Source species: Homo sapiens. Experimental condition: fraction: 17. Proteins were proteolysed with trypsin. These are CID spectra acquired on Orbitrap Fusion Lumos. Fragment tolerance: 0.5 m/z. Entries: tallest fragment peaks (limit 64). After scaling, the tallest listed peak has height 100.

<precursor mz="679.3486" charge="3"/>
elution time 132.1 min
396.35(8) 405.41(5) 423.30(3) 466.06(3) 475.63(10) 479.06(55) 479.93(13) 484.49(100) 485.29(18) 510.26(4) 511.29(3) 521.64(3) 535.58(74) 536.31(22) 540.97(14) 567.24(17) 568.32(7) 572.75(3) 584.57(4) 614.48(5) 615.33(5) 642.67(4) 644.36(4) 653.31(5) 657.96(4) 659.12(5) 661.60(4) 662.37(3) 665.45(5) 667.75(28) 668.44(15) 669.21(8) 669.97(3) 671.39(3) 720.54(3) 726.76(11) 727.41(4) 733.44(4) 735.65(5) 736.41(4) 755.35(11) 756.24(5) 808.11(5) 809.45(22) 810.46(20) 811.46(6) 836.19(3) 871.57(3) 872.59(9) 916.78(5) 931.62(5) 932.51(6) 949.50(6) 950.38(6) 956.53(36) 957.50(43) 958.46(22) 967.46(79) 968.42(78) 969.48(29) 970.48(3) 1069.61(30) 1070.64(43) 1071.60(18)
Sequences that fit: {"(+229.16)-LM(+15.99)FTAFLPDSTGSFTR": "99%"}
Modifications: a TMT 6/10/11-plex tag on the N-terminus and oxidation on M2
Monoisotopic mass: 2035.0288 Da
Precursor error: -2.3 ppm
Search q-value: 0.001
Protein: Nuclear factor NF-kappa-B p105 subunit (NFKB1, P19838)
Location: 214-229
Organism: Homo sapiens
Order not shown by the fragments: L1-A5, P8-D9, F14-T15
Fragment matches: {"y3": 423.30, "y4": 510.26, "y5": 567.24, "y6": 668.44, "y7": 755.35, "y9": 967.46, "y9++": 484.49, "y10++": 540.97, "y11++": 614.48, "b5": 809.45, "b6": 956.53, "b7": 1069.61, "b15++": 931.62, "y5 isotope": 568.32, "y7 isotope": 756.24}